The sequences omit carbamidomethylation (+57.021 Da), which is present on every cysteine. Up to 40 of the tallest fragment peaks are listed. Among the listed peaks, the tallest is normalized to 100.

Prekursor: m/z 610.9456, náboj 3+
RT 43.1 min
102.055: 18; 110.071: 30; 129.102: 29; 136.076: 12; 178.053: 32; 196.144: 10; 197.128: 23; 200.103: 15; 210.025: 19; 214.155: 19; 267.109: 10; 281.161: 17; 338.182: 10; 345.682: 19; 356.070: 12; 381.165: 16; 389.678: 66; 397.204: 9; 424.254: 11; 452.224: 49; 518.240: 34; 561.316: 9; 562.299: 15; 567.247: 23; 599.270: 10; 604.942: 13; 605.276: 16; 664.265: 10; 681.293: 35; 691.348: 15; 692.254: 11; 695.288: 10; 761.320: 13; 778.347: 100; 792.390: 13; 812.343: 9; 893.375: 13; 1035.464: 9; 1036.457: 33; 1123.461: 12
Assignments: 338.182 is y2 | 452.224 is y3 | 567.247 is y4 | 681.293 is y5 | 778.347 is y6 | 389.678 is y6 2+ | 893.375 is y7 | 1123.461 is y9 | 695.288 is y11 2+ | 664.265 is y5-NH3 | 761.320 is y6-NH3 | 381.165 is y6-NH3 2+ | 424.254 is b4-H2O | 561.316 is b5-H2O | 562.299 is b5-NH3 | 281.161 is b5-H2O 2+ | 691.348 is b6-NH3 | 345.682 is b6-H2O 2+ | 792.390 is b7-NH3 | 1035.464 is b9-H2O | 1036.457 is b9-NH3 | 518.240 is b9-H2O 2+ | 214.155 is a2 | 604.942 is p-H2O 3+ | 605.276 is p-NH3 3+ | 267.109 is HE internal | 102.055 is E immonium | 110.071 is H immonium | 136.076 is Y immonium
What it could be:
1. QLSIHETEDPNDNRY	almost certain, 99%
Modifications: none; Cleavages seen: 8 of 14; Observed mass: 1829.815 Da; Residues whose order the peaks leave open: Q1-I4, H5-E6, T7-E8, R14-Y15

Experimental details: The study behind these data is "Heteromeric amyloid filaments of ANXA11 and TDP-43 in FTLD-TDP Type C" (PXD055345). Species sampled: Homo sapiens. The sample: material: prefrontal cortex, sarkosyl-insoluble filament extract; clinical group: FTLD-TDP type C; extract: sarkosyl-insoluble, chymotrypsin digest; fraction: 1. The sample was digested using chymotrypsin. Fragmentation by HCD; spectra measured on Q Exactive Plus.